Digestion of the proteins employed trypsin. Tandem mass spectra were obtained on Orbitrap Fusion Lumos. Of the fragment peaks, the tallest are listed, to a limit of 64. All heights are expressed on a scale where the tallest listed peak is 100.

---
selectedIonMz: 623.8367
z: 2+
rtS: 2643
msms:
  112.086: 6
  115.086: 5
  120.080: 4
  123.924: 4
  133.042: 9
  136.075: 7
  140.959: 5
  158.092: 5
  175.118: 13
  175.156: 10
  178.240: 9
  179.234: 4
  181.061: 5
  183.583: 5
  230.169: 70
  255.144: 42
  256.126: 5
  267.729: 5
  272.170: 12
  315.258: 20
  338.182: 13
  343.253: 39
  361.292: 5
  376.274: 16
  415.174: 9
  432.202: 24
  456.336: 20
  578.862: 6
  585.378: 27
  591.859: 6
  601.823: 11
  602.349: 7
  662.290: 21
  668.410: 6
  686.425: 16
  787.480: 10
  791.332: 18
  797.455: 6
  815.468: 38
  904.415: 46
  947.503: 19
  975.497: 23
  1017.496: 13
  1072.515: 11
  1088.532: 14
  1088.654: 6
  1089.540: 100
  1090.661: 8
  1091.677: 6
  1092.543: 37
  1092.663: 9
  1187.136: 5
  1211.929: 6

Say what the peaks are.
ion	m/z
y1	175.118
y2	272.170
y3	432.202
y5	662.290
y6	791.332
y7	904.415
b1	343.253
b2	456.336
b3	585.378
b4	686.425
b5	815.468
b6	975.497
y1-NH3	158.092
y2-NH3	255.144
y3-NH3	415.174
b4-H2O	668.410
b5-H2O	797.455
a1	315.258
a6	947.503
imm. R-NH3	112.086
imm. C(cam)	133.042
cleaved tag	230.169

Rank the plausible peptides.
(+229.16)-LLETEC(+57.02)PR - 99%

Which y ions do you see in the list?
y1, y2, y3, y5, y6 and y7.